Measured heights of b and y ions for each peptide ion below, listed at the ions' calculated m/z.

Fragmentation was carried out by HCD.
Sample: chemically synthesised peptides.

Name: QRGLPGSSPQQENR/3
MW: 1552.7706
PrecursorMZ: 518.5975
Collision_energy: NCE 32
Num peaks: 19
175.1190 7 y1
276.6663 3 b5^2+
289.1619 9 y2
305.1770 4 b6^2+
348.6930 9 b7^2+
386.1908 100 y6^2+
392.2090 3 b8^2+
418.2045 16 y3
429.7068 11 y7^2+
455.2725 26 b4
546.2631 37 y4
550.2599 7 y10^2+
609.3467 22 b6
674.3217 20 y5
690.3367 4 b13^2+
696.3787 15 b7
771.3744 59 y6
783.4108 44 b8
858.4064 7 y7

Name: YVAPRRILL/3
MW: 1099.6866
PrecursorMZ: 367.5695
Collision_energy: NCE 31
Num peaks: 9
132.1019 5 y1
245.1860 3 y2
263.1390 2 b2
335.7398 1 y5^2+
384.2661 14 y6^2+
419.7847 65 y7^2+
469.3189 100 y8^2+
514.3712 3 y4
767.5250 2 y6

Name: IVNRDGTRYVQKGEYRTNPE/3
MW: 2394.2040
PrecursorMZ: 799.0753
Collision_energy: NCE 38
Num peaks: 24
148.0604 5 y1
213.1598 15 b2
245.1132 100 y2
456.7541 25 b8^2+
483.3038 10 b4
538.2858 4 b9^2+
547.2673 5 y9^2+
598.3307 44 b5
651.8493 9 b11^2+
655.3522 4 b6
715.8968 11 b12^2+
756.3999 28 b7
779.3682 43 y6
808.9288 23 b14^2+
820.4130 6 y13^2+
890.4604 12 b15^2+
899.4476 45 y15^2+
908.4108 6 y7
956.9610 13 y16^2+
965.4323 51 y8
1093.5272 29 y9
1221.5858 14 y10
1320.6543 7 y11
1483.7175 5 y12